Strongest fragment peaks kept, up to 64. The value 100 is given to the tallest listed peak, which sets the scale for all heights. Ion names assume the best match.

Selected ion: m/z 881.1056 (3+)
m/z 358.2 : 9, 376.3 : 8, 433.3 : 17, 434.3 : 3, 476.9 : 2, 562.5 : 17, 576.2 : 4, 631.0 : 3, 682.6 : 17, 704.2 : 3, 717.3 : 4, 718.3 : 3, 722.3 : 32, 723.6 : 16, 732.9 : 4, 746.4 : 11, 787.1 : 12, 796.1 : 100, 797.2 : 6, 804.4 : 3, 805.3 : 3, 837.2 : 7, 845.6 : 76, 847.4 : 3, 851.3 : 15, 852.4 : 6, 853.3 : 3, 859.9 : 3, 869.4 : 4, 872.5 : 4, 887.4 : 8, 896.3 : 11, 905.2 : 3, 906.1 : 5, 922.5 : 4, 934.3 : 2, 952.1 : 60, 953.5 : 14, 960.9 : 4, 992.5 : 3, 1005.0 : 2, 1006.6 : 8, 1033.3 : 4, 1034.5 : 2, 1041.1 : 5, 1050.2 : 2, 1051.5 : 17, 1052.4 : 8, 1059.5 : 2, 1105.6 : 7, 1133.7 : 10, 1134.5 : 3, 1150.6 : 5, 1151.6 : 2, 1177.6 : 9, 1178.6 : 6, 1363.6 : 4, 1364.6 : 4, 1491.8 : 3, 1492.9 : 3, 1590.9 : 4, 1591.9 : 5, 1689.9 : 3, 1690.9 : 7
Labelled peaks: 376.3 y1 +K(tmt); 433.3 y2 +G; 562.5 y3 +E; 722.3 y4 +C(cam); 851.3 y5 +E; 476.9 y6(2+) +T; 1051.5 y7 +V; 1150.6 y8 +V; 732.9 y10(2+) +WQ; 358.2 b1 +(tmt)-Q; 717.3 b4 +PDF; 804.4 b5 +S; 992.5 b7 +TS; 1177.6 b9 +GQ; 1363.6 b10 +W; 682.6 b10(2+); 1491.8 b11 +Q; 746.4 b11(2+); 1590.9 b12 +V; 796.1 b12(2+); 1689.9 b13 +V; 845.6 b13(2+); 896.3 b14(2+) +T; 787.1 b12-18(2+); 1133.7 b18(2+) or y18-18(2+); 434.3 y2 iso1; 718.3 b4 iso1; 852.4 y5 iso1; 1052.4 y7 iso1; 1151.6 y8 iso1; 1178.6 b9 iso1; 1364.6 b10 iso1; 1492.9 b11 iso1
Proposed sequence: (tmt)-QPDFSTSGQWQVVTEC(cam)EGK(tmt)
Probability: 0.99
Chemical formula: C109[13C]8H179N27[15N]2O38S
Precursor error: +2.0 ppm
Bond coverage: 14 of 18

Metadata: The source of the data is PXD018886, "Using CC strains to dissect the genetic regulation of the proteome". Sampled organism(s): Mus musculus. Recorded for this sample: material: liver; strain: Collaborative Cross inbred strains (mixed); mixed: 10 Collaborative Cross mice of both sexes plus pooled reference channel. Proteins were proteolysed with trypsin. The fragmentation method was CID, and the measurements were made on Orbitrap Fusion Lumos. Fragment m/z values are accurate only to about 0.5.